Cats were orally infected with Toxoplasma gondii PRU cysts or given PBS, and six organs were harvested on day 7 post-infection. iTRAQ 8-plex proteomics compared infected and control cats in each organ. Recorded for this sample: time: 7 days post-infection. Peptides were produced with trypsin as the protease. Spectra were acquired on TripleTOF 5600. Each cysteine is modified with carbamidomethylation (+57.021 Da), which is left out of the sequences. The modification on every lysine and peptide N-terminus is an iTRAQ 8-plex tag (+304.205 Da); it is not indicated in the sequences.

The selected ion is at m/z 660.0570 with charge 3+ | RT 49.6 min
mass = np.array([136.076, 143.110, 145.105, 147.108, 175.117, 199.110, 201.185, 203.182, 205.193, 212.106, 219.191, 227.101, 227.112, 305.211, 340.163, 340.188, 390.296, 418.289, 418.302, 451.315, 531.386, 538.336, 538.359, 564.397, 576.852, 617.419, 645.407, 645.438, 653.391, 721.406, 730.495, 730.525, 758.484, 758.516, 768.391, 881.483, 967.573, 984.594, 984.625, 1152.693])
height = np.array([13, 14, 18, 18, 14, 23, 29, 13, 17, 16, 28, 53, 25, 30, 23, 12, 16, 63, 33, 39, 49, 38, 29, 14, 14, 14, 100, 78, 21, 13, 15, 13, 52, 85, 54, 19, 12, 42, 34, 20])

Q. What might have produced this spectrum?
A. ILNLPELIDDSK, confident

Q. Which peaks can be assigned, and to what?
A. 305.21: tag ion | 340.19: internal LPE | 390.30: a1 | 418.30: b1 | 451.32: y1 | 531.39: b2 | 538.36: y2 | 617.42: a3 | 758.52: b4 | 768.39: y4 | 881.48: y5 | 967.57: b6-NH3 | 984.59: b6

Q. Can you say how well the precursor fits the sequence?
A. Error -5.9 ppm vs. calculated m/z 660.0609.

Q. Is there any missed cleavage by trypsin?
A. None present.

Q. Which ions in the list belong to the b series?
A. b1, b2, b4 and b6.

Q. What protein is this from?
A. Succinyl-CoA:glutarate-CoA transferase (SUGCT, A0ABI7XEL0), residues 297 to 308.